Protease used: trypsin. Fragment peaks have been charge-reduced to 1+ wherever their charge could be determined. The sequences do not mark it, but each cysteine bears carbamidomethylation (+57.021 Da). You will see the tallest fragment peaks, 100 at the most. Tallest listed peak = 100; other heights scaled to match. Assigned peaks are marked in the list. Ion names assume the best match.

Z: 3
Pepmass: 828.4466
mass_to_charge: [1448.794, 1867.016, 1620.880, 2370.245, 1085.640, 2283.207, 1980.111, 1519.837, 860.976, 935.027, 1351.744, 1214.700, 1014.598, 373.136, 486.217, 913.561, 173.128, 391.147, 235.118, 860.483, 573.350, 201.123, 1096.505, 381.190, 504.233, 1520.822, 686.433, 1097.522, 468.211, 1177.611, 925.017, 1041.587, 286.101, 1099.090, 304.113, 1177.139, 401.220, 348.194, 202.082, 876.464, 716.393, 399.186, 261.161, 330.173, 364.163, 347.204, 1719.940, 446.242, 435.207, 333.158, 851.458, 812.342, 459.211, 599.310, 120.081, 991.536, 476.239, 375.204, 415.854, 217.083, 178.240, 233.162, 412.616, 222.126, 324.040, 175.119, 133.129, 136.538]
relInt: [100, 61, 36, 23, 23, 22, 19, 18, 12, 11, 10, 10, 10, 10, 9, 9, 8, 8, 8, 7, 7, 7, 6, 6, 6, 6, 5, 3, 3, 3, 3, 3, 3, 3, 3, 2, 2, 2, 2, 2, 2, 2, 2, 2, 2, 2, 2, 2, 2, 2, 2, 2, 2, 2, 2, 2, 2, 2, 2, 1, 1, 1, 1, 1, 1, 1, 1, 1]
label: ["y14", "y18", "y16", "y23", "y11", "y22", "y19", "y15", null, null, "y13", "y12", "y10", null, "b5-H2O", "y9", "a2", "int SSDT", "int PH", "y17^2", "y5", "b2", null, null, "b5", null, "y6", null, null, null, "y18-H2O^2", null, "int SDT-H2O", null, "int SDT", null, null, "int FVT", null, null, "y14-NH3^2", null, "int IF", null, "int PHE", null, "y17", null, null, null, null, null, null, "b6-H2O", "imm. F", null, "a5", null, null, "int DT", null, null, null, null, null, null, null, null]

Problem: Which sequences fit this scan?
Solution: ISSDTIFVTAPHEATGGIIGVNRK
Match probability: 99%

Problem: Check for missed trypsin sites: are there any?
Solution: The enzyme failed to cut after R23, giving a count of 1.